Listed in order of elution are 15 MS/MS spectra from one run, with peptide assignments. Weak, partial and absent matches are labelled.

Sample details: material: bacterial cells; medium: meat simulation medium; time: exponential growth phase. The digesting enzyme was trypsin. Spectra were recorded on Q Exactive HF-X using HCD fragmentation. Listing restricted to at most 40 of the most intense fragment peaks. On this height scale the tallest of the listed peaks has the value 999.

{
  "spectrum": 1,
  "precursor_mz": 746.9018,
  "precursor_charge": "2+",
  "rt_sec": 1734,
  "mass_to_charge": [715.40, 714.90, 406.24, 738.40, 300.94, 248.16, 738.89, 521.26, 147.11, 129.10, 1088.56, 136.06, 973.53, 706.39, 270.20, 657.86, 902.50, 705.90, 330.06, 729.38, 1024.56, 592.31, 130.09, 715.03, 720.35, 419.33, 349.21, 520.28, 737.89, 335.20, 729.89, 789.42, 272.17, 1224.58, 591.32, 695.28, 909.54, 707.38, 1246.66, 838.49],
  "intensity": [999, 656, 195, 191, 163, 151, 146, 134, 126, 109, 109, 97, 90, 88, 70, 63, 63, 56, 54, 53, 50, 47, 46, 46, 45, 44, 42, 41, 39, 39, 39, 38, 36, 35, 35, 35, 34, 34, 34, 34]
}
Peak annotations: 147.11 (y1); 248.16 (y2); 349.21 (y3); 406.24 (y4); 520.28 (y5); 591.32 (y6); 270.20 (b2); 902.50 (b8); 973.53 (b9); 129.10 (y1-H2O); 130.09 (y1-NH3); 838.49 (b8-CH4SO); 714.90 (p-CH4SO^2); 737.89 (p-H2O^2); 738.40 (p-NH3^2); 715.40 (p-CH4SO^2+i)
Proposed peptide: RIPSSM[+15.9949]TIANGTTK (prob. 90%)
Share of listed intensity explained: 66% | Cleavages seen: 7 of 13

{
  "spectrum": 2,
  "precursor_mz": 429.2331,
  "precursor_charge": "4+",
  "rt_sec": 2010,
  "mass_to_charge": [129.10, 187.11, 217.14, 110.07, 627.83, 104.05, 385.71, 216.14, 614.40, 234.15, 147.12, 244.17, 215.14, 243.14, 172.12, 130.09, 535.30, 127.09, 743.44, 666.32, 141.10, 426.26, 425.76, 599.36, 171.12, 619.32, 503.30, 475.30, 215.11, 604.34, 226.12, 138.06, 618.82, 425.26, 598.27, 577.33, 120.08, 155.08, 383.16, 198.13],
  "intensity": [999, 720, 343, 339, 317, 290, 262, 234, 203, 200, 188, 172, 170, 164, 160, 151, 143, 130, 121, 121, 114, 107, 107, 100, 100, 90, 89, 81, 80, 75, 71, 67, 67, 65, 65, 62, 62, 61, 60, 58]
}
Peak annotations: 147.12 (y1); 234.15 (y2); 577.33 (y5); 627.83 (y11^2); 130.09 (y1-NH3); 216.14 (y2-H2O); 618.82 (y11-H2O^2); 217.14 (a2); 104.05 (imm M); 110.07 (imm H); 619.32 (y11-H2O^2+i)
Proposed peptide: MISKPTDLNHTEISK (prob. 90%)
Share of listed intensity explained: 33% | Cleavages seen: 4 of 14

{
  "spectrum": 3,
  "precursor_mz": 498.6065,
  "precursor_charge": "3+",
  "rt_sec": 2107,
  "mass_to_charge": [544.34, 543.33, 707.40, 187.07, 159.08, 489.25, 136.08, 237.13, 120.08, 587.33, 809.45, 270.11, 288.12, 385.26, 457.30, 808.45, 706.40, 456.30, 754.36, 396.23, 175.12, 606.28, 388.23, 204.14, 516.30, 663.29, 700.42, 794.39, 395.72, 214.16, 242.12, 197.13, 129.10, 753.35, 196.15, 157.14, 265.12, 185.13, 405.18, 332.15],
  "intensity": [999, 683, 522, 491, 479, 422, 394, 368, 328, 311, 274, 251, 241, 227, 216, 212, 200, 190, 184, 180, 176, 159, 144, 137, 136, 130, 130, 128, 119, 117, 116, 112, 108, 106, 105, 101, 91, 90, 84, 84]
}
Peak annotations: 175.12 (y1); 388.23 (y4); 516.30 (y5); 587.33 (y6); 700.42 (y7); 794.39 (b7); 663.29 (b6-H2O); 332.15 (b6-H2O^2)
Proposed peptide: HEQNATLIAQGVGR (prob. 90%)
Share of listed intensity explained: 13% | Cleavages seen: 5 of 13
Another precursor seems to contribute: DATYSAPLR, 2+, precursor 497.26. Ions: 187.07 (b2); 288.12 (b3); 385.26 (y3); 456.30 (y4); 543.33 (y5); 706.40 (y6)

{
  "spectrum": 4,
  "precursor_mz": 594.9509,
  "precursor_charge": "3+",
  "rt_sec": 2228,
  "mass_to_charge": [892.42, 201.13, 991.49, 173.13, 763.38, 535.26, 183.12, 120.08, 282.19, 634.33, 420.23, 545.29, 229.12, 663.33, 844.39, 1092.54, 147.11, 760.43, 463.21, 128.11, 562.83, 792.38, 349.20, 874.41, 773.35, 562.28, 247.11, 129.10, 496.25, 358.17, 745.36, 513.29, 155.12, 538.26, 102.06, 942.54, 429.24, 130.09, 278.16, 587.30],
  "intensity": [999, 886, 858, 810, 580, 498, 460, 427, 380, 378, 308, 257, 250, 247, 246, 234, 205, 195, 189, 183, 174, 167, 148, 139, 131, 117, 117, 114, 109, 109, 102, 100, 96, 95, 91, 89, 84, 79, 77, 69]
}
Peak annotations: 463.21 (y3); 562.28 (y4); 663.33 (y5); 792.38 (y6); 773.35 (b7); 844.39 (b8); 102.06 (a1); 120.08 (imm F)
Proposed peptide: EGRTEAEAFETVC[+57.0215]QR (prob. 90%)
Share of listed intensity explained: 15% | Cleavages seen: 6 of 14

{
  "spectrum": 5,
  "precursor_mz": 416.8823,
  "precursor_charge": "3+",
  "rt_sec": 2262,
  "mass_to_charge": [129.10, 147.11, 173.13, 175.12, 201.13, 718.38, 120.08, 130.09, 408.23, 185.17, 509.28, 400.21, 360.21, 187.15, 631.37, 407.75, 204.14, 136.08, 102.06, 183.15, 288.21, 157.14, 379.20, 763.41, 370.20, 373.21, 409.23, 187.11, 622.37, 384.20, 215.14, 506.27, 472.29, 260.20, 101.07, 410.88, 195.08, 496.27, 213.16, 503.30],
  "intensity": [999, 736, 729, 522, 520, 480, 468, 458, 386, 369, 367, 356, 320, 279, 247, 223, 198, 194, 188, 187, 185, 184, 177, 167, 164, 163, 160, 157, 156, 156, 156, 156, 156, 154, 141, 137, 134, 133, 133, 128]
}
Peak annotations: 147.11 (y1); 260.20 (y2); 506.27 (y4); 763.41 (y6); 496.27 (y8^2); 129.10 (y1-H2O); 130.09 (y1-NH3); 373.21 (y6-H2O^2); 101.07 (a1); 410.88 (p-H2O^3); 102.06 (imm E)
Proposed peptide: QEDIEKDMLK (prob. 99%)
Share of listed intensity explained: 30% | Cleavages seen: 5 of 9

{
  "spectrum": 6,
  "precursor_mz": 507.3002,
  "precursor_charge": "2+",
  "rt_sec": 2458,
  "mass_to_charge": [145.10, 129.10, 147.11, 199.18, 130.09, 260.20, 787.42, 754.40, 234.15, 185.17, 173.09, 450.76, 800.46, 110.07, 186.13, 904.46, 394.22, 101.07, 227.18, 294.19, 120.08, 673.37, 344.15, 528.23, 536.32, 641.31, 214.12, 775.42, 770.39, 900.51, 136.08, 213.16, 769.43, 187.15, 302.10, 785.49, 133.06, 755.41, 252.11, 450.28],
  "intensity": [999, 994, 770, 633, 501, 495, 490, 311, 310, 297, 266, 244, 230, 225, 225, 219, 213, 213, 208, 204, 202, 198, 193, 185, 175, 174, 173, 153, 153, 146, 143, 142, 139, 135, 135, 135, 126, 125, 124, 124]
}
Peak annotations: 147.11 (y1); 260.20 (y2); 536.32 (y4); 673.37 (y5); 787.42 (y6); 394.22 (y6^2); 900.51 (y7); 450.76 (y7^2); 227.18 (b2); 754.40 (b6); 129.10 (y1-H2O); 130.09 (y1-NH3); 770.39 (y6-NH3); 199.18 (a2); 252.11 (internal NH); 528.23 (internal NHFE); 110.07 (imm H); 120.08 (imm F)
Proposed peptide: LLNHFEIK (prob. 99%)
Share of listed intensity explained: 56% | Cleavages seen: 6 of 7

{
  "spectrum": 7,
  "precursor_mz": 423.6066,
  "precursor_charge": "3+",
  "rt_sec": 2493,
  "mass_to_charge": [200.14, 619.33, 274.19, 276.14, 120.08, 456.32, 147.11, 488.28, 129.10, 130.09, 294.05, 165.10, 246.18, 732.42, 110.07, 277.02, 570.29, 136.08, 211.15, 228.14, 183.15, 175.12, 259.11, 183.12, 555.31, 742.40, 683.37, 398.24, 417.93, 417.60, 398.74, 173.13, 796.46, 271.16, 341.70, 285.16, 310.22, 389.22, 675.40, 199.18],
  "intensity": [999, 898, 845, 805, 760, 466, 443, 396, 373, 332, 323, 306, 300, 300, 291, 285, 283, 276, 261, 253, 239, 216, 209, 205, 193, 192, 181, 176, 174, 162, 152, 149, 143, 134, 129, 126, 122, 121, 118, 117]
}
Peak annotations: 147.11 (y1); 246.18 (y2); 456.32 (y4); 130.09 (y1-NH3); 570.29 (b5-NH3); 285.16 (b5-H2O^2); 683.37 (b6-NH3); 341.70 (b6-H2O^2); 796.46 (b7-NH3); 398.24 (b7-H2O^2); 417.60 (p-H2O^3); 110.07 (imm H); 417.93 (p-H2O^3+i)
Proposed peptide: QIHAHLLPIVK (prob. 90%)
Share of listed intensity explained: 26% | Cleavages seen: 3 of 10

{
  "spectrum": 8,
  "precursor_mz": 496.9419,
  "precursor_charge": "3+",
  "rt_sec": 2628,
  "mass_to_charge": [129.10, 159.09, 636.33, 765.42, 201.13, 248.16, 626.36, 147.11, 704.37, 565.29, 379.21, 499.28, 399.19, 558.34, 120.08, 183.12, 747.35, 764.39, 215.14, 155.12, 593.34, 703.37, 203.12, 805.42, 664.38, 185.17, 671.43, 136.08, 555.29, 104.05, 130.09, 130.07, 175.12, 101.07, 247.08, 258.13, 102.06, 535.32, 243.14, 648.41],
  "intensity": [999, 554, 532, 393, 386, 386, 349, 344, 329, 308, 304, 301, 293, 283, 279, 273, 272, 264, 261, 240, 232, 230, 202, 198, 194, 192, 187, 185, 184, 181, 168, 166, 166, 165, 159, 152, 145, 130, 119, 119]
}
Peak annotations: 147.11 (y1); 248.16 (y2); 379.21 (y3); 565.29 (y4); 636.33 (y5); 764.39 (y6); 626.36 (b6); 129.10 (y1-H2O); 130.09 (y1-NH3); 399.19 (internal PTAE); 101.07 (imm Q); 102.06 (imm E); 104.05 (imm M); 159.09 (imm W)
Proposed peptide: VKPTAEVQAWMTK (prob. 99%)
Share of listed intensity explained: 46% | Cleavages seen: 7 of 12

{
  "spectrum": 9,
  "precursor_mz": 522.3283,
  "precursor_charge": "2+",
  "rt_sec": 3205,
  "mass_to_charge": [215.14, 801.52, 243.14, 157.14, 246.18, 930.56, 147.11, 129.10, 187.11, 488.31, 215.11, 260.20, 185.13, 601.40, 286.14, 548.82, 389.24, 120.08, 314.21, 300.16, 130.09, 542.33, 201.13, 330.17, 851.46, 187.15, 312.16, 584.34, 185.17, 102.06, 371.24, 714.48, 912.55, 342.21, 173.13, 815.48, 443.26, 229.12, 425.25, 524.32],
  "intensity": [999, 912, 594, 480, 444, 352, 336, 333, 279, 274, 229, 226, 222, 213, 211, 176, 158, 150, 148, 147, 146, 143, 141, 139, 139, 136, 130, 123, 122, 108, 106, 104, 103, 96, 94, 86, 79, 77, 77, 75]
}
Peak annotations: 147.11 (y1); 260.20 (y2); 389.24 (y3); 488.31 (y4); 601.40 (y5); 714.48 (y6); 801.52 (y7); 930.56 (y8); 243.14 (b2); 330.17 (b3); 443.26 (b4); 129.10 (y1-H2O); 130.09 (y1-NH3); 371.24 (y3-H2O); 912.55 (y8-H2O); 312.16 (b3-H2O); 425.25 (b4-H2O); 215.14 (a2); 173.13 (internal SL-CO); 201.13 (internal SL); 229.12 (internal VE); 314.21 (internal SLI); 342.21 (internal IVE); 102.06 (imm E)
Proposed peptide: IESLIVELK (prob. 99%)
Share of listed intensity explained: 65% | Cleavages seen: 8 of 8

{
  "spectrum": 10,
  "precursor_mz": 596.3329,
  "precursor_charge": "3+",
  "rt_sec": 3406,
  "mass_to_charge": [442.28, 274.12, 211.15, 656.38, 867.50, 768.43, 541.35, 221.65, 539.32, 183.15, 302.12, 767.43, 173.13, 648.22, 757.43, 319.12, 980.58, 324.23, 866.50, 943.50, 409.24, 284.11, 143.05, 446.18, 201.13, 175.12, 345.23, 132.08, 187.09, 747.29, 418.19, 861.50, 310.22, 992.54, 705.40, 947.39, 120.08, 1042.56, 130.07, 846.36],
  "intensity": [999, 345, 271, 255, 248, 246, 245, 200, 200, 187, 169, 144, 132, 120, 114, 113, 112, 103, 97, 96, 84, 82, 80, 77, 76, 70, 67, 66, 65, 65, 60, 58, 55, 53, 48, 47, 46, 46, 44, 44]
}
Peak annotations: 201.13 (b2); 173.13 (a2); 120.08 (imm F)
Proposed peptide: LSDLHLNMGFIQTIGK (prob. 60%)

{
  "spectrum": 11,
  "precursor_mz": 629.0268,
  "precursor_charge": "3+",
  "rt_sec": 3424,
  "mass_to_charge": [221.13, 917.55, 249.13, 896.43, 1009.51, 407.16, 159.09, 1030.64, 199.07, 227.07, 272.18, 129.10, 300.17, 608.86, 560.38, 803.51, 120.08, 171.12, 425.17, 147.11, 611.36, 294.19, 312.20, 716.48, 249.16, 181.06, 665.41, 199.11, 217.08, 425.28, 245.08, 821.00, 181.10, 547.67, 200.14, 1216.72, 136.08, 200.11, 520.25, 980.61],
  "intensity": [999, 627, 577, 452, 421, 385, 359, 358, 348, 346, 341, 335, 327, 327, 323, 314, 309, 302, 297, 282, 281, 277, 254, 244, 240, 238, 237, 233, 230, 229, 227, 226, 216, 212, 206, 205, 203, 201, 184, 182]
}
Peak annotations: 147.11 (y1); 560.38 (y5); 716.48 (y7); 803.51 (y8); 917.55 (y9); 1030.64 (y10); 1216.72 (y11); 608.86 (y11^2); 665.41 (y12^2); 821.00 (y15^2); 547.67 (y15^3); 245.08 (b2); 129.10 (y1-H2O); 272.18 (y5-NH3^2); 227.07 (b2-H2O); 425.17 (b4-H2O); 217.08 (a2); 294.19 (internal PTL-H2O); 312.20 (internal PTL); 425.28 (internal PTLL); 611.36 (internal PTLLW); 159.09 (imm W)
Proposed peptide: EDPTLLWINSGVATLKK (prob. 99%)
Share of listed intensity explained: 52% | Cleavages seen: 9 of 16

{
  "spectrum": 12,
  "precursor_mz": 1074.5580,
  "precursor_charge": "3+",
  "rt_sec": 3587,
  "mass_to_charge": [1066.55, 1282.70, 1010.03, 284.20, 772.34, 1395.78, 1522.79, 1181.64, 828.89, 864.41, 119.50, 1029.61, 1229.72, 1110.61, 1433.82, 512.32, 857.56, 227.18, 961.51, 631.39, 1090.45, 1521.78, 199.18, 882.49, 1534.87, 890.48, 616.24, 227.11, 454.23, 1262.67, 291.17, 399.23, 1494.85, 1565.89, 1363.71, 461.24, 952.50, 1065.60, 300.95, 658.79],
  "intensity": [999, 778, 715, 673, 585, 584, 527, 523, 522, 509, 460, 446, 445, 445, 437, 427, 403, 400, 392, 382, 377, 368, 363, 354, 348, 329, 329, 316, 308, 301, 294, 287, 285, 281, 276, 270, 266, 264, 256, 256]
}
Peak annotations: 882.49 (y8); 1110.61 (y10); 1181.64 (y11); 1282.70 (y12); 1395.78 (y13); 1494.85 (y14); 1565.89 (y15); 1090.45 (b11); 658.79 (b13^2); 772.34 (b15^2); 828.89 (b16^2); 864.41 (b17^2); 284.20 (internal IAV)
Proposed peptide: AYATHEGDTGSPEVQIAVLTADINSLNGHLK (prob. 90%)
Share of listed intensity explained: 37% | Cleavages seen: 10 of 30

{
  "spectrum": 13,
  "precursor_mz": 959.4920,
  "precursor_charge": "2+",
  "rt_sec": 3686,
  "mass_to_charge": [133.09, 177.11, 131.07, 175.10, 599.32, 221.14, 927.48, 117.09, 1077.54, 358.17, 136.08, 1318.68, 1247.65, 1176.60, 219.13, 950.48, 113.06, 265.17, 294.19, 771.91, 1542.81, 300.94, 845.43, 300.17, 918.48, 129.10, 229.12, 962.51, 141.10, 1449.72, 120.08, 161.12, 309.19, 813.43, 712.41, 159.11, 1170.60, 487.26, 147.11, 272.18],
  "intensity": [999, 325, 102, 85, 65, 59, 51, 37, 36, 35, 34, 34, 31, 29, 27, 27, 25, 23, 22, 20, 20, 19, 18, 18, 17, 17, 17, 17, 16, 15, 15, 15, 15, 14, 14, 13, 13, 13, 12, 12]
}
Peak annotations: 147.11 (y1); 294.19 (y2); 1170.60 (y10); 1542.81 (y13); 771.91 (y13^2); 845.43 (y14^2); 229.12 (b2); 1077.54 (b9); 129.10 (y1-H2O); 813.43 (y14-CH4SO^2); 927.48 (p-CH4SO^2); 950.48 (p-H2O^2); 120.08 (imm F)
Proposed peptide: EVM[+15.9949]PFKDLTTVMSEFK (prob. 90%)
Share of listed intensity explained: 12% | Cleavages seen: 6 of 15
Another precursor seems to contribute: IDELMAAVDSYIPTPER, 2+, precursor 960.49. Ions: 358.17 (b3); 599.32 (y5); 712.41 (y6); 962.51 (y8); 1176.60 (y10); 1247.65 (y11); 1318.68 (y12); 1449.72 (y13)

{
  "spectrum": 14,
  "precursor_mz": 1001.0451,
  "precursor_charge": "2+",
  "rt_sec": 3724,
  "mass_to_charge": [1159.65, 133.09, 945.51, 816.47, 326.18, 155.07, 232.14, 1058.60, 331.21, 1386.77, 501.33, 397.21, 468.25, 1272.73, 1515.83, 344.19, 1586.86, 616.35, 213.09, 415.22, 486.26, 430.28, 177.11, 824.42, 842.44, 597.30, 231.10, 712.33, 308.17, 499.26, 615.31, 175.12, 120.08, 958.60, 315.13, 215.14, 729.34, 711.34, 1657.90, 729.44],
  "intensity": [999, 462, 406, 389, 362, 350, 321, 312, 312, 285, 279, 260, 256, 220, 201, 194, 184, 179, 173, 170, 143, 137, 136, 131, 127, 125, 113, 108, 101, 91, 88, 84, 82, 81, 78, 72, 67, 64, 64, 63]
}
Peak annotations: 175.12 (y1); 232.14 (y2); 331.21 (y3); 430.28 (y4); 501.33 (y5); 616.35 (y6); 816.47 (y8); 945.51 (y9); 1058.60 (y10); 1159.65 (y11); 1272.73 (y12); 1386.77 (y13); 1515.83 (y14); 1586.86 (y15); 1657.90 (y16); 231.10 (b2); 344.19 (b3); 415.22 (b4); 486.26 (b5); 615.31 (b6); 842.44 (b8); 213.09 (b2-H2O); 326.18 (b3-H2O); 397.21 (b4-H2O); 468.25 (b5-H2O); 597.30 (b6-H2O); 711.34 (b7-H2O); 712.33 (b7-NH3); 824.42 (b8-H2O); 215.14 (internal TL); 315.13 (internal AEN)
Proposed peptide: ETLAAENITLESLDAVVGR (prob. 99%)
Share of listed intensity explained: 83% | Cleavages seen: 16 of 18

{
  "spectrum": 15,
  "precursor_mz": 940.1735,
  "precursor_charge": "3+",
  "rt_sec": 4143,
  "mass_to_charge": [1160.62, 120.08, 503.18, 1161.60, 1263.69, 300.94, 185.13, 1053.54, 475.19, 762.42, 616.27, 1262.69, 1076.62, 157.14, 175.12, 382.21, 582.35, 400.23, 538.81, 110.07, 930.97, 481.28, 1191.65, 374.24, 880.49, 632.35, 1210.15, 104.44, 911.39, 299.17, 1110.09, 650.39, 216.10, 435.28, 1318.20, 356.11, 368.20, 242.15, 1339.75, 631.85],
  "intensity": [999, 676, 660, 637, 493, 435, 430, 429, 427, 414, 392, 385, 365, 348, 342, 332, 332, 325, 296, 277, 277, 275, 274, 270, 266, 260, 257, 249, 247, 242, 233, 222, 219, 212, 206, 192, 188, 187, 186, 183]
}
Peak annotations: 374.24 (y3); 650.39 (y5); 880.49 (y7); 1339.75 (y11); 1053.54 (y18^2); 1110.09 (y19^2); 1160.62 (y20^2); 1210.15 (y21^2); 185.13 (b2); 299.17 (b3); 400.23 (b4); 762.42 (y6-NH3); 382.21 (b4-H2O); 481.28 (b5-H2O); 157.14 (a2); 216.10 (internal NT); 242.15 (internal GIA); 110.07 (imm H); 120.08 (imm F)
Proposed peptide: IANTVTLSNEEHGIAQFLTEYLNLK (prob. 90%)
Share of listed intensity explained: 48% | Cleavages seen: 10 of 24